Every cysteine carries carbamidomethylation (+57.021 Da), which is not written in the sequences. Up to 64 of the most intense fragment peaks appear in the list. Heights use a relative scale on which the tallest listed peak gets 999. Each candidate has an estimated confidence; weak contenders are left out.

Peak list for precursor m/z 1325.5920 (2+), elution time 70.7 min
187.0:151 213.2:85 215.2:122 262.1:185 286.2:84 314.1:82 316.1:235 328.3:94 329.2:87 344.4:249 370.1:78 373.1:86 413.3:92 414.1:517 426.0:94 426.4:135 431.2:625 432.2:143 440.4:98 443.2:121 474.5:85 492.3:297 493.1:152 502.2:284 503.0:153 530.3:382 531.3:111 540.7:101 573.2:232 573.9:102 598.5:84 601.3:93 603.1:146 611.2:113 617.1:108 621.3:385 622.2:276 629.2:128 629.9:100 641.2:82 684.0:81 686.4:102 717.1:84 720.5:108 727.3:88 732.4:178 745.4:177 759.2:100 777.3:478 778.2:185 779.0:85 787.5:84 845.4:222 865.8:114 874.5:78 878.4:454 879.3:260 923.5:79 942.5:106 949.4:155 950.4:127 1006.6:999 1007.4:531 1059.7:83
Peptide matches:
  WEDVVEDGEGQEASLGATGVETEDK, 99%
Modifications: none; Molecular formula: C110H168N28O48; Theoretical neutral mass: 2649.1566 Da; Error: +4.9 ppm; Matched intensity: 53%; Cleavages seen: 11 of 24; Protein: Nestin (Nes, Q6P5H2); Position in protein: 1233-1257; Observed mass: 2649.169 Da; Stretches of unproven order: W1-E2, E6-L15, G19-V20, T22-E23, D24-K25
Fragment assignments:
187.0 151 n/a
213.2 85 n/a
215.2 122 n/a
262.1 185 y2
286.2 84 n/a
314.1 82 n/a
316.1 235 b2
328.3 94 n/a
329.2 87 n/a
344.4 249 n/a
370.1 78 n/a
373.1 86 n/a
413.3 92 n/a
414.1 517 n/a
426.0 94 n/a
426.4 135 n/a
431.2 625 b3
432.2 143 b3+i
440.4 98 n/a
443.2 121 n/a
474.5 85 n/a
492.3 297 y4
493.1 152 n/a
502.2 284 a4
503.0 153 n/a
530.3 382 b4
531.3 111 b4+i
540.7 101 n/a
573.2 232 n/a
573.9 102 n/a
598.5 84 n/a
601.3 93 a5
603.1 146 n/a
611.2 113 b5-H2O
617.1 108 n/a
621.3 385 y5
622.2 276 n/a
629.2 128 b5
629.9 100 n/a
641.2 82 n/a
684.0 81 n/a
686.4 102 n/a
717.1 84 n/a
720.5 108 n/a
727.3 88 n/a
732.4 178 n/a
745.4 177 n/a
759.2 100 n/a
777.3 478 y7
778.2 185 y7+i
779.0 85 n/a
787.5 84 n/a
845.4 222 a7
865.8 114 n/a
874.5 78 n/a
878.4 454 y8
879.3 260 y8+i
923.5 79 n/a
942.5 106 n/a
949.4 155 y9
950.4 127 n/a
1006.6 999 y10
1007.4 531 y10+i
1059.7 83 n/a

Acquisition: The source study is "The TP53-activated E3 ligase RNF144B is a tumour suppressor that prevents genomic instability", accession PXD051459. The sample analysed here came from Mus musculus. The study asks which proteins the TP53 target E3 ubiquitin ligase RNF144B controls during suppression of transformation. Oncogene-expressing (E1A and HRas G12V) mouse embryonic fibroblasts carrying a control shRNA against Renilla luciferase or an shRNA against Rnf144b were compared by label-free steady-state proteomics in three biological replicates each. Sample details: material: oncogene-expressing (E1A, HRas G12V) mouse embryonic fibroblasts; genotype: Rnf144b knockdown (shRNA); medium: DMEM with 10% FBS. Peptides were generated by digestion with trypsin. Recorded with HCD fragmentation (instrument: Orbitrap Eclipse). Expect fragment mass errors of up to 0.5 m/z.